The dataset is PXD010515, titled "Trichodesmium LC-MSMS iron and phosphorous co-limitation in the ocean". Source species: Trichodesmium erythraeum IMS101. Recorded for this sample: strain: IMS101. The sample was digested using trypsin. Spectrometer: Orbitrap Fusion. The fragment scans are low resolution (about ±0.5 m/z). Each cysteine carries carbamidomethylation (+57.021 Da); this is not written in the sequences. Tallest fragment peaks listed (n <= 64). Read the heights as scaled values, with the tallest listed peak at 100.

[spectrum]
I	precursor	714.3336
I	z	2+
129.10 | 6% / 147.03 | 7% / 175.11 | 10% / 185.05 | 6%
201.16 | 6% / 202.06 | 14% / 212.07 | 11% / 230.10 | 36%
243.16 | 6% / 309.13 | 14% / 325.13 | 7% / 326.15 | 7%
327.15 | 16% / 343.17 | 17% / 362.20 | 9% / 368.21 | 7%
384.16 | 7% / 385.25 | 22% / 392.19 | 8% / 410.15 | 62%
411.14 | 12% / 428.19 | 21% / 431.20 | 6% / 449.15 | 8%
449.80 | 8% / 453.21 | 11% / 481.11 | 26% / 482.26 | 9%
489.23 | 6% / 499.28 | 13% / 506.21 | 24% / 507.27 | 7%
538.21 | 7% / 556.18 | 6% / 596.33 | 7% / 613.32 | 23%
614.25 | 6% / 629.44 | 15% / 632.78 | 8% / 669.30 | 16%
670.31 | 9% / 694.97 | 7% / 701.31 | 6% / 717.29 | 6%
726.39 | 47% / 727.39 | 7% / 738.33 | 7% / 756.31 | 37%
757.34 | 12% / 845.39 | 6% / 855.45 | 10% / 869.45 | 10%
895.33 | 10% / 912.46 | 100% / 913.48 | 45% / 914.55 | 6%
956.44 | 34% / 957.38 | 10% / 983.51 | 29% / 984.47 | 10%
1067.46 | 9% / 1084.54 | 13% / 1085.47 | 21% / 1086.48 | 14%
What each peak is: 147.03 = y1 +K | 362.20 = y3 +NT | 449.15 = y4 +S | 506.21 = y5 +G | 669.30 = y6 +Y | 756.31 = y7 +S | 869.45 = y8 +L | 956.44 = y9 +S | 1085.47 = y10 +E | 230.10 = b2 +ND | 343.17 = b3 +L | 129.10 = y1-H2O | 431.20 = y4-H2O | 489.23 = y5-NH3 | 738.33 = y7-H2O | 1067.46 = y10-H2O | 212.07 = b2-H2O | 325.13 = b3-H2O | 202.06 = a2 | 507.27 = y5 isotope | 670.31 = y6 isotope | 757.34 = y7 isotope | 957.38 = y9 isotope | 1086.48 = y10 isotope
Sequence: NDLESLSYGSNTK 0.99
Modifications: none; Chemical formula: C59H94N16O25; Monoisotopic mass: 1426.6576 Da; Precursor mass error: -3.5 ppm; Explained intensity: 34%; Cleavages seen: 10 of 12; From protein: Pentapeptide repeat (Tery_4098, Q10XB8); Taxon: Trichodesmium erythraeum; Measured neutral mass: 1426.653 Da; Stretches of unproven order: N1-D2, N11-T12